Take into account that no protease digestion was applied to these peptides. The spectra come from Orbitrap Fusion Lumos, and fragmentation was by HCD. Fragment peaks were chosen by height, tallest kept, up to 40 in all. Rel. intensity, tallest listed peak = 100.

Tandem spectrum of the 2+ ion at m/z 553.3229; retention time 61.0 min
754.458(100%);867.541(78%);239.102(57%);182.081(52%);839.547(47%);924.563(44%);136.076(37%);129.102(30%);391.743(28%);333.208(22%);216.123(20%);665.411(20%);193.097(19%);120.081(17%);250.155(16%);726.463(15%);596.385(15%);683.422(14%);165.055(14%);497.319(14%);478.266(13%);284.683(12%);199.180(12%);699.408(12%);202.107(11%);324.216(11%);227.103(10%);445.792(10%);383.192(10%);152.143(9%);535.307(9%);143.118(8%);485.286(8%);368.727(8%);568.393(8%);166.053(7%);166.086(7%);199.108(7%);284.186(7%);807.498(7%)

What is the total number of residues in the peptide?
10 residues long.

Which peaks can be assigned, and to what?
y1 182.081; y2 239.102; b4 497.319; b5 596.385; b6 683.422; b7 754.458; b8 867.541; b9 924.563; b6-H2O 665.411; b6-H2O^2+ 333.208; b7-H2O^2+ 368.727; a5 568.393; a7 726.463; a8 839.547; Imm-Y 136.076

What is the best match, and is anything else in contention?
RVQIVSAIGY
Certainty: firm, 99%
Also possible: -